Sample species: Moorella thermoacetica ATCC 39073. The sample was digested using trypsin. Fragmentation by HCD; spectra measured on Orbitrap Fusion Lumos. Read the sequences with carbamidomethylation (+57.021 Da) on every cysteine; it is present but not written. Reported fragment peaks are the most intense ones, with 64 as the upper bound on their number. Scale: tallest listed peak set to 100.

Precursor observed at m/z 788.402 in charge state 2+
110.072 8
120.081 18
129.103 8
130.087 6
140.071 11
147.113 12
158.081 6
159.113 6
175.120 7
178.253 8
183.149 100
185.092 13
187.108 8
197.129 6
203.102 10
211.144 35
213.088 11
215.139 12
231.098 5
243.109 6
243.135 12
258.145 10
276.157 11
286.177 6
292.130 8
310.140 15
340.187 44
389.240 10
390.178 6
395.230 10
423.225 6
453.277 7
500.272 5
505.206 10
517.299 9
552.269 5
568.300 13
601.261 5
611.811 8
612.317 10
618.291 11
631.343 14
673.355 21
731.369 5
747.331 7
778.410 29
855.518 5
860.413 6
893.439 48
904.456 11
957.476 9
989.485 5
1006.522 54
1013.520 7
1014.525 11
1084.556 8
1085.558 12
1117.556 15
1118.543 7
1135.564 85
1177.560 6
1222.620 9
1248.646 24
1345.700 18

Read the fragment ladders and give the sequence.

Converting the precursor at m/z 788.402 (2+) to neutral mass gives 1574.789 Da.

Take water plus a proton (19.018) as the start and read the y series from the C-terminus:
y1 147.113: +128.095 = K
y2 276.157: +129.044 = E
y3 389.240: +113.083 = L/I
y4 517.299: +128.059 = Q
y5 631.343: +114.044 = N
y6 778.410: +147.067 = F
y7 893.439: +115.029 = D
y8 1006.522: +113.083 = L/I
y9 1135.564: +129.042 = E
y10 1248.646: +113.082 = L/I
y11 1345.700: +97.054 = P
How far from the last y ion to MH+? 230.10 = possibly E + T, or M + V (order not shown)

Result: [gap 230.10]PLELDFNQLEK, incomplete where a mass is shown. Each L may be isoleucine.

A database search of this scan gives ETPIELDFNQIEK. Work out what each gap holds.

ET accounts for the 230.10 gap (calc. 230.090).
The whole peptide comes to 1574.783 Da, against 1574.789 measured.

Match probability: 99%
Assignments: int. PI-28 at 183.149 | y9 at 1135.564 | y8 at 1006.522 | y7 at 893.439 | int. PIE at 340.187 | int. PI at 211.144 | y6 at 778.410 | y10 at 1248.646 | y11^2+ at 673.355 | immonium F at 120.081 | y11 at 1345.700 | b3-18 at 310.140 | y9-18 at 1117.556 | y5 at 631.343 | int. PIELD at 568.300 | y1 at 147.113 | int. IE-28 at 215.139 | int. IE at 243.135 | b2-18 at 213.088 | y2 at 276.157 | y3 at 389.240 | int. DFNQ at 505.206 | a2 at 203.102 | y2-18 at 258.145 | y4 at 517.299 | y1-18 at 129.103 | y9-17 at 1118.543 | int. NQ at 243.109 | int. FNQ at 390.178 | b4-18 at 423.225 | y1-17 at 130.087 | b5-18 at 552.269 | y4-17 at 500.272 | b2 at 231.098